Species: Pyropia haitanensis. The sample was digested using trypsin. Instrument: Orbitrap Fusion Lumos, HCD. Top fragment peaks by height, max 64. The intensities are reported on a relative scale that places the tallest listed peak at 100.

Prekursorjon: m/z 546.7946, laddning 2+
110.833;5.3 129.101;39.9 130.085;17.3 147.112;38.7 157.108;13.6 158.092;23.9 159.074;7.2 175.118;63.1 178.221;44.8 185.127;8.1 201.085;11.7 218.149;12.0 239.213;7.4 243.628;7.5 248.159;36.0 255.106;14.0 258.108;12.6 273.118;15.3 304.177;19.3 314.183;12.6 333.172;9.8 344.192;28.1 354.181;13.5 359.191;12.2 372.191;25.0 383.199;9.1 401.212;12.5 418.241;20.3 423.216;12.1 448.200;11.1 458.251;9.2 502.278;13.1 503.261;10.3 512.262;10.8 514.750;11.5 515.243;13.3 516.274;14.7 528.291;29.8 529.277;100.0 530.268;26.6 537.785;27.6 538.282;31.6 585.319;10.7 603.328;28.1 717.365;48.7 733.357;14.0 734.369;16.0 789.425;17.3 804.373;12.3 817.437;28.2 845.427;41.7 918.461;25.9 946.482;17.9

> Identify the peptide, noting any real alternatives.
RFPTTNQTK (99%)

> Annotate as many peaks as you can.
147.11 y1; 248.16 y2; 789.43 y7; 304.18 b2; 502.28 b4; 603.33 b5; 717.37 b6; 359.19 b6++; 845.43 b7; 423.22 b7++; 946.48 b8; 129.10 y1-H2O; 130.09 y1-NH3; 918.46 y8-H2O; 585.32 b5-H2O; 817.44 a7; 537.79 precursor-H2O++; 538.28 precursor-NH3++

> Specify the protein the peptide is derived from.
Uncharacterized protein (I4F81_000569, A0ACC3BJ36, Pyropia yezoensis), residues 1066 to 1074.

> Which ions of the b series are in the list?
b2, b4, b5, b6, b7 and b8.

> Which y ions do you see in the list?
y1, y2 and y7.